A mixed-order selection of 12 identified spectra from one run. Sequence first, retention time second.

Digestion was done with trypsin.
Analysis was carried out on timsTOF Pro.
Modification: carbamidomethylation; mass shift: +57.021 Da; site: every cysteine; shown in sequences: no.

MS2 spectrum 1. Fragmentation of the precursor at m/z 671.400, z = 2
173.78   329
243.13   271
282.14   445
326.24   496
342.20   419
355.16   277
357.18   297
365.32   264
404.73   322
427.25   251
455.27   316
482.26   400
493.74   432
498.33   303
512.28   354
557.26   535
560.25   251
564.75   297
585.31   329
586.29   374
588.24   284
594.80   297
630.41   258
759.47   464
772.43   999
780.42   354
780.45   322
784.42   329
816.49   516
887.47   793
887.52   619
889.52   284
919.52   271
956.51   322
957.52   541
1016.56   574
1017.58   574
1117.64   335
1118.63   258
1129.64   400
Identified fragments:
mz,ion
630.41,y6
759.47,y7
816.49,y8
887.52,y9
1016.56,y10
1129.64,y11
326.24,b3
357.18,GEGL internal
427.25,LLEA internal
Sequence: VLLEAGEGLVTLK
P(correct): 0.99
Eluted at 71.2 min

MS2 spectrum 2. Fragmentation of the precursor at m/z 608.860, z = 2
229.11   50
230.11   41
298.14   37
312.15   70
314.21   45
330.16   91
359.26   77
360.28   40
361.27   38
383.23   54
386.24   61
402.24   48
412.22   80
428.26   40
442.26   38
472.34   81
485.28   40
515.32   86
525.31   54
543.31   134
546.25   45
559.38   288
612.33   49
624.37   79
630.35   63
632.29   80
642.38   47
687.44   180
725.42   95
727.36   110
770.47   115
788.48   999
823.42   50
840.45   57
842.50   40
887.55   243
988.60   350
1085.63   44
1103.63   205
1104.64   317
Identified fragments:
mz,ion
359.26,y3
472.34,y4
559.38,y5
687.44,y6
788.48,y7
887.55,y8
988.60,y9
1103.63,y10
229.11,b2
330.16,b3
770.47,y7-H2O
543.31,y10-H2O++
312.15,b3-H2O
727.36,b7-H2O
840.45,b8-H2O
230.11,TQ internal
314.21,SLL internal
442.26,QSLL internal
Sequence: IDTVTQSLLVK
P(correct): 0.99
Eluted at 52.1 min

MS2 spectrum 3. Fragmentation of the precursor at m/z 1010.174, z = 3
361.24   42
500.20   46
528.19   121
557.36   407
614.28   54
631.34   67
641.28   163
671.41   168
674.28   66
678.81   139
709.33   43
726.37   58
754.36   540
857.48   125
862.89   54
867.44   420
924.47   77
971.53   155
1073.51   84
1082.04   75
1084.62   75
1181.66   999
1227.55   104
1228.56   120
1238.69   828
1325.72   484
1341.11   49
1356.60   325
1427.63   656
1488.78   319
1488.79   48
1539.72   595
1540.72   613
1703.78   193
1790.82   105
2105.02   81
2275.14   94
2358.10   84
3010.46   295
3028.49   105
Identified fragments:
mz,ion
361.24,y3
557.36,y5
671.41,y6
857.48,y7
971.53,y8
1084.62,y9
1181.66,y10
1238.69,y11
1325.72,y12
1488.79,y13
2105.02,y19
2275.14,y21
528.19,b5
641.28,b6
754.36,b7
867.44,b8
924.47,b9
1227.55,b12
1356.60,b13
1427.63,b14
1540.72,b15
1703.78,b16
1790.82,b17
2358.10,b22
500.20,a5
726.37,a7
3028.49,p
1228.56,b12 iso1
Sequence: DPEGELLLGGMDEALYSGPINWNPVTLK
P(correct): 0.98
Eluted at 98.7 min

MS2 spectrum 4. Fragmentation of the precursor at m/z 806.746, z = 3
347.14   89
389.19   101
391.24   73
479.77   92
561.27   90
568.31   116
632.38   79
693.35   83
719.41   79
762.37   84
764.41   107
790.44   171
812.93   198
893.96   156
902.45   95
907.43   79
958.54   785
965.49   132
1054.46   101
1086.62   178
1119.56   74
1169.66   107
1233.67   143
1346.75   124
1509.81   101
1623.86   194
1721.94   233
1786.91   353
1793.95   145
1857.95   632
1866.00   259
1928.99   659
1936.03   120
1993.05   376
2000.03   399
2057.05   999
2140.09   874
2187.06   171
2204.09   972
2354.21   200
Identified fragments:
mz,ion
391.24,y3
632.38,y6
719.41,y7
790.44,y8
958.54,y10
479.77,y10++
1086.62,y11
1233.67,y12
1346.75,y13
1509.81,y14
1623.86,y15
1786.91,y16
893.96,y16++
1857.95,y17
1928.99,y18
2000.03,y19
2057.05,y20
2204.09,y21
561.27,b6
1169.66,y12-CH4SO
1793.95,y17-CH4SO
1936.03,y19-CH4SO
1993.05,y20-CH4SO
2140.09,y21-CH4SO
2187.06,y21-NH3
568.31,b7-CH4SO
1054.46,b10-H2O
347.14,M(+15.99)GAA internal
Sequence: TLM(+15.99)GAAAYNYIM(+15.99)KPAASGALIMK
P(correct): 0.99
Eluted at 66.3 min

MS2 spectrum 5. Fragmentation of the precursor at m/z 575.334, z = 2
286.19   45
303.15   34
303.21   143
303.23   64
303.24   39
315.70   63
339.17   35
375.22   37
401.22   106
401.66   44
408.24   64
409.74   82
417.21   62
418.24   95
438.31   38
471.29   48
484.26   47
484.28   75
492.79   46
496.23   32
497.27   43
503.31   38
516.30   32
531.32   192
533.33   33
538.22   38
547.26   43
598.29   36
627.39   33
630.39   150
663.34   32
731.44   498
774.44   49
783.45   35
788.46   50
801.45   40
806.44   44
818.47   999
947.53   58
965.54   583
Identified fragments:
mz,ion
303.21,y2
418.24,y3
531.32,y4
630.39,y5
315.70,y5++
731.44,y6
818.47,y7
409.74,y7++
965.54,y8
286.19,y2-NH3
801.45,y7-NH3
947.53,y8-H2O
401.22,b4-H2O
Sequence: AIFSTVLDKR
P(correct): 0.99
Eluted at 42.7 min

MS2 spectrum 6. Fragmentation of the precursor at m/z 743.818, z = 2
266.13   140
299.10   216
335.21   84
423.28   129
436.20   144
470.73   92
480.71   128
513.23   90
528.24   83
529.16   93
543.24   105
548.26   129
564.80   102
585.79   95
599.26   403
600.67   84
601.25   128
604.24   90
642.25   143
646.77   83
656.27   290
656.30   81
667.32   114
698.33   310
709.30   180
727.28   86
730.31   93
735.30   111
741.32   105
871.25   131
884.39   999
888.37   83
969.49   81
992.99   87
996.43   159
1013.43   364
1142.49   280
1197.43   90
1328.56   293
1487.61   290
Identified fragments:
mz,ion
436.20,y3
599.26,y4
698.33,y5
884.39,y7
1013.43,y8
1142.49,y9
1328.56,y10
888.37,b8
656.27,y10-NH3++
642.25,b6-H2O
735.30,p-NH3++
Sequence: ASWEEGEVYTCR
P(correct): 0.99
Eluted at 39.4 min

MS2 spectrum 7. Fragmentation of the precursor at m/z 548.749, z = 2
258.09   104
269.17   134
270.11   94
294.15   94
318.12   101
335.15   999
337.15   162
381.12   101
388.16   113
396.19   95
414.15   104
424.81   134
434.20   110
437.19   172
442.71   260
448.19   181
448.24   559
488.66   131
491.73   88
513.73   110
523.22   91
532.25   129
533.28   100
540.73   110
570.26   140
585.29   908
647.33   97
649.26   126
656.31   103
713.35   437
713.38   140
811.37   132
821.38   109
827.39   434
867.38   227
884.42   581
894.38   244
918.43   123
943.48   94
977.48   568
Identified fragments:
mz,ion
335.15,y2
448.24,y3
585.29,y4
713.35,y5
827.39,y6
884.42,y7
442.71,y7++
270.11,b3
649.26,b6
318.12,y2-NH3
867.38,y7-NH3
434.20,y7-NH3++
437.19,GNQH internal
647.33,PGNQHL internal
Sequence: DPGNQHLCR
P(correct): 0.99
Eluted at 1.1 min

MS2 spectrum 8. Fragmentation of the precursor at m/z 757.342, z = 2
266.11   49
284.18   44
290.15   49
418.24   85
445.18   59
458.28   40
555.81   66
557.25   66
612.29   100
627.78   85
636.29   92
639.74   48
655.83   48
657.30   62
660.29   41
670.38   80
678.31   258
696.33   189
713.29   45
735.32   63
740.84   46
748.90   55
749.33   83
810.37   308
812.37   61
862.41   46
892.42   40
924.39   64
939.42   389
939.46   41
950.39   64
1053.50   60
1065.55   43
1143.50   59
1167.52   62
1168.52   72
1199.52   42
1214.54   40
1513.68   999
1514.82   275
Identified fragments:
mz,ion
290.15,y2
418.24,y3
696.33,y5
810.37,y6
939.42,y7
1167.52,y9
627.78,y10++
678.31,y11++
1513.68,p
1168.52,y9 iso1
Sequence: SATSDLENYDKDR
P(correct): 0.99
Eluted at 23.1 min

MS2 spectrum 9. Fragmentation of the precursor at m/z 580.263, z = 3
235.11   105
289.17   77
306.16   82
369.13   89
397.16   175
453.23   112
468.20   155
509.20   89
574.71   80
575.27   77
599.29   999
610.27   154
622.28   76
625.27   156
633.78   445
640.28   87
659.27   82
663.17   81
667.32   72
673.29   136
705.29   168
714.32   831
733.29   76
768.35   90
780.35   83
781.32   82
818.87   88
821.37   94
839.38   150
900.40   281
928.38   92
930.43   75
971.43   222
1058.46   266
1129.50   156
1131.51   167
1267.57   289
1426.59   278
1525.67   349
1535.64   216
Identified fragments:
mz,ion
599.29,y4
714.32,y5
900.40,y6
971.43,y7
1058.46,y8
1129.50,y9
633.78,y10++
1426.59,y11
1525.67,y12
610.27,b5
768.35,b7
839.38,b8
625.27,y10-NH3++
821.37,b8-H2O
369.13,CHA internal
397.16,VCH internal
Sequence: NVVCHASAWDFYNR
P(correct): 0.99
Eluted at 47.8 min

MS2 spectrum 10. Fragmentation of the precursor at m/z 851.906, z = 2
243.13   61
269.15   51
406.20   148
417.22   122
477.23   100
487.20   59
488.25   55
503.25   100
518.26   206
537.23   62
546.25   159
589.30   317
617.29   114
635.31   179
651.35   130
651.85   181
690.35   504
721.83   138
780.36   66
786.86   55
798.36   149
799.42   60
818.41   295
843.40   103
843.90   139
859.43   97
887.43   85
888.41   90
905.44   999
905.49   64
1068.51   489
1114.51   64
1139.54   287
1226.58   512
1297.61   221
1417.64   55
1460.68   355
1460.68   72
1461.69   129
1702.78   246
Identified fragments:
mz,ion
417.22,y4
518.26,y5
589.30,y6
690.35,y7
818.41,y8
905.44,y9
1068.51,y10
1139.54,y11
1226.58,y12
1297.61,y13
1460.68,y14
243.13,b2
406.20,b3
477.23,b4
635.31,b6
798.36,b7
1114.51,b10
887.43,y9-H2O
888.41,y9-NH3
721.83,y14-H2O++
786.86,y15-NH3++
546.25,b5-H2O
617.29,b6-H2O
780.36,b7-H2O
843.40,p-NH3++
843.90,p-NH3++ iso1
1461.69,y14 iso1
Sequence: IEYASAYSQTATGGQR
P(correct): 0.99
Eluted at 31.9 min

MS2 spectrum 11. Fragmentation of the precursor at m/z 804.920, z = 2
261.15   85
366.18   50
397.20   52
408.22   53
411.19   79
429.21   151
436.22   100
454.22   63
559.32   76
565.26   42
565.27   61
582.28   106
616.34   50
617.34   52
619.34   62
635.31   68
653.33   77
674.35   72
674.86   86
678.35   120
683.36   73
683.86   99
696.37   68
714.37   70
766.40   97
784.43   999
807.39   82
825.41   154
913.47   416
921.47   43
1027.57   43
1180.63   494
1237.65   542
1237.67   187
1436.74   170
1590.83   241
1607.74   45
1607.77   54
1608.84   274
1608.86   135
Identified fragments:
mz,ion
261.15,y2
559.32,y5
616.34,y6
784.43,y8
913.47,y9
1180.63,y12
1237.65,y13
683.36,y14++
1436.74,y15
429.21,b5
696.37,b8
825.41,b9
674.35,y14-H2O++
674.86,y14-NH3++
565.27,b7-H2O
678.35,b8-H2O
807.39,b9-H2O
1608.84,p
397.20,PGLE internal
683.86,y14++ iso1
Sequence: ATAQGPGLEPAGNIANK
P(correct): 0.99
Eluted at 33.4 min

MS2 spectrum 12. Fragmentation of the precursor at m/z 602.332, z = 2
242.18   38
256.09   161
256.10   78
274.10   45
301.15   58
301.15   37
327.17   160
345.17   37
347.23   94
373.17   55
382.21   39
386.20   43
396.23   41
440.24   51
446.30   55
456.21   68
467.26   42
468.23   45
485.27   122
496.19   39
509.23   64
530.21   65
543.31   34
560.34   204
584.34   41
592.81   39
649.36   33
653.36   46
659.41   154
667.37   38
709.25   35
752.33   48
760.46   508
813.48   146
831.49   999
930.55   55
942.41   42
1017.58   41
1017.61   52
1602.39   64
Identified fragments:
mz,ion
347.23,y3
446.30,y4
560.34,y5
659.41,y6
760.46,y7
831.49,y8
930.55,y9
1017.58,y10
274.10,b3
373.17,b4
242.18,y2-H2O
543.31,y5-NH3
813.48,y8-H2O
256.09,b3-H2O
345.17,a4
386.20,ATVN internal
Sequence: ADSVATVNVSIK
P(correct): 0.99
Eluted at 40.3 min